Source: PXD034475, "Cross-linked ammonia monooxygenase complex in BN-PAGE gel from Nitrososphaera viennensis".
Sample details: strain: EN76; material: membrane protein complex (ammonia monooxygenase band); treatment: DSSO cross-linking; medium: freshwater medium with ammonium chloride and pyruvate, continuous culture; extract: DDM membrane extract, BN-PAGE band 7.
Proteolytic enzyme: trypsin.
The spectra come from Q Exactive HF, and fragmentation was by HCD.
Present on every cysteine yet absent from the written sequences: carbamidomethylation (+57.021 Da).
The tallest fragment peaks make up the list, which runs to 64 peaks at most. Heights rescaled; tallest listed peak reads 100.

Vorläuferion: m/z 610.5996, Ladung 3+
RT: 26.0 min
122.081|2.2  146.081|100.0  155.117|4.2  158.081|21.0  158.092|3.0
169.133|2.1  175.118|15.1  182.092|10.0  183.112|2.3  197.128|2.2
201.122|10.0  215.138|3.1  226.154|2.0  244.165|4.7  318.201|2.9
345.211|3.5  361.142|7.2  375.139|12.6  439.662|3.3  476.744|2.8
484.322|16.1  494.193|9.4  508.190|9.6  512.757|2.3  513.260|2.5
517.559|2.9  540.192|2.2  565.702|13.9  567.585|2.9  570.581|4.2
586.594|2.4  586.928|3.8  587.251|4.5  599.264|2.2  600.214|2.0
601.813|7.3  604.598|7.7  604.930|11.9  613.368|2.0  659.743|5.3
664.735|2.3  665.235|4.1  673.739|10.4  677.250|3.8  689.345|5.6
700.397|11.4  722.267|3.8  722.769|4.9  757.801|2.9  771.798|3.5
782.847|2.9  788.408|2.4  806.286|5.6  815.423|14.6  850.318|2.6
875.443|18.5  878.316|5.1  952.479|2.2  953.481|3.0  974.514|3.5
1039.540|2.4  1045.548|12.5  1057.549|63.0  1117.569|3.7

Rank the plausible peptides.
[Gln->pyro-Glu]-QM[Oxidation]SHEHEHDSEPVLR
Chance of being right: 0.99

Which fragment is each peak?
158.09	y1-NH3
175.12	y1
375.14	b6++
439.66	b7++
476.74	y8++
484.32	y4
508.19	b8++
565.70	b9++
600.21	b10-H2O++
604.60	precursor-H2O+++
604.93	precursor-NH3+++
613.37	y5
664.74	b11-H2O++
665.24	b11-NH3++
673.74	b11++
700.40	y6
722.27	b12++
722.77	b12++ M+1
771.80	b13++
815.42	y7
850.32	a7
878.32	b7
952.48	y8